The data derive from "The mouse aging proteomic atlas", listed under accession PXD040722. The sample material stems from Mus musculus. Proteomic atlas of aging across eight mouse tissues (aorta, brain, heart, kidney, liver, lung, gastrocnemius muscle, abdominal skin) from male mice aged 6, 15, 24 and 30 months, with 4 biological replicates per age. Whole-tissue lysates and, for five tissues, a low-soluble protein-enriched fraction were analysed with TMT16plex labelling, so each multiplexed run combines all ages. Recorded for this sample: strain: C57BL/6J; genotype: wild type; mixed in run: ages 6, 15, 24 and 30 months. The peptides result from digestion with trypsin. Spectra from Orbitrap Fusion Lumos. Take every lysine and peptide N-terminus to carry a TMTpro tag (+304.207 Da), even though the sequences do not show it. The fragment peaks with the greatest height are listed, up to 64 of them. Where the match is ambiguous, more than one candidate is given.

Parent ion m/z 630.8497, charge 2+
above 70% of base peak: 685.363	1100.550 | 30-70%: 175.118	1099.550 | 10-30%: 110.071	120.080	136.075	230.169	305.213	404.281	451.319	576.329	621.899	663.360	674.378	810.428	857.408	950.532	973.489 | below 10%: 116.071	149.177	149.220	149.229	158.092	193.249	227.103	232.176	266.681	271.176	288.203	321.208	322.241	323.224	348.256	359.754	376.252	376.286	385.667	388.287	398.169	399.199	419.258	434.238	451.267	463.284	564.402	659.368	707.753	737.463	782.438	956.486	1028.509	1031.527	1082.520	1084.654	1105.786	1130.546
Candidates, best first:
- VGDSFYIR - 99%
Modified residues: only the fixed ones
Formula: C52[13C]7H90N12[15N]2O16
Assignments: 175.118 is y1, 288.203 is y2, 451.267 is y3, 685.363 is y5, 857.408 is y7, 404.281 is b1, 576.329 is b3, 663.360 is b4, 810.428 is b5, 973.489 is b6, 158.092 is y1-17, 271.176 is y2-17, 434.238 is y3-17, 376.286 is a1, 782.438 is a5, 398.169 is internal-SFY, 120.080 is imm F, 136.075 is imm Y, 305.213 is cleaved tag